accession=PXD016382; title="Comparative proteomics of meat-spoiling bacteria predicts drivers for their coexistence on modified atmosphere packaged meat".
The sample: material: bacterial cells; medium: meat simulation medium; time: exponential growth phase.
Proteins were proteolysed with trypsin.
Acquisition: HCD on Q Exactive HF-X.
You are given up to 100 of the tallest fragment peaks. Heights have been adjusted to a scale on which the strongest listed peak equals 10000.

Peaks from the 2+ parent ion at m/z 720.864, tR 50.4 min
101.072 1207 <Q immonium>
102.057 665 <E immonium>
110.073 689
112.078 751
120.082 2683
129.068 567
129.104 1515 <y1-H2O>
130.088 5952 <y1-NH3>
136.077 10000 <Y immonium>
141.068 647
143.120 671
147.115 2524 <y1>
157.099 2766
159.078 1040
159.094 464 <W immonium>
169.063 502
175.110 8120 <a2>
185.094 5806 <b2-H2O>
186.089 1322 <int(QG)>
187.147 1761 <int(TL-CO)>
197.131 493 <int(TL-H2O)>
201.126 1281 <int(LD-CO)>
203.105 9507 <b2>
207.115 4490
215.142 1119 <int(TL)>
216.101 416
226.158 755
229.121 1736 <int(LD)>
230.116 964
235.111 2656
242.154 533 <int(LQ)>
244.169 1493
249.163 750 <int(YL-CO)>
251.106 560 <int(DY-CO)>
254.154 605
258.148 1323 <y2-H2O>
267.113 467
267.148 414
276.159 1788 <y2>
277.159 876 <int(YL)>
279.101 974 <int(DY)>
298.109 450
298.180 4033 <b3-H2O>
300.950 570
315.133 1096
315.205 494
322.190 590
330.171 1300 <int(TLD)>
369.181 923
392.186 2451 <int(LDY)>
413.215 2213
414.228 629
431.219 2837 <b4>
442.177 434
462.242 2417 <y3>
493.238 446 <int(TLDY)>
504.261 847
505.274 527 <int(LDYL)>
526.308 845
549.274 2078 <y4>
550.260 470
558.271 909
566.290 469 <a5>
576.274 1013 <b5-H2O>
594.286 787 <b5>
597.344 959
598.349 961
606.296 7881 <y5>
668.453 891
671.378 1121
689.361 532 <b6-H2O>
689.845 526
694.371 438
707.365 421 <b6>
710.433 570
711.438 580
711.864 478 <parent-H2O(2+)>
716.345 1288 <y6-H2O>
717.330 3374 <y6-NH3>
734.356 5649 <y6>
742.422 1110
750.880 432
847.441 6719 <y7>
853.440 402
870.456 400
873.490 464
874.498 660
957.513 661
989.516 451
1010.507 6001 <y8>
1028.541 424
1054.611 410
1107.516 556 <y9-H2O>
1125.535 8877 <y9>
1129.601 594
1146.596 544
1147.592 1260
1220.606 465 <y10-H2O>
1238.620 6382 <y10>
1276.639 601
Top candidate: TTLDYLQGSWEK
Certainty: confident
Not ruled out: nothing close
Modifications: none | Chemical formula: C65H97N15O22 | Calculated monoisotopic mass: 1439.6933 Da | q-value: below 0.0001 | Neutral mass: 1439.713 Da | Order not fixed by the main ion series: none
Probably mixed in: AGTMTTVHAYTASQALQDAPK, 3+, precursor 721.37. Ions: 129.068 -> b2 | 230.116 -> b3 | 244.169 -> y2 | 315.205 -> y3 | 671.378 -> y6 | 742.422 -> y7 | 957.513 -> y9 | 1129.601 -> y11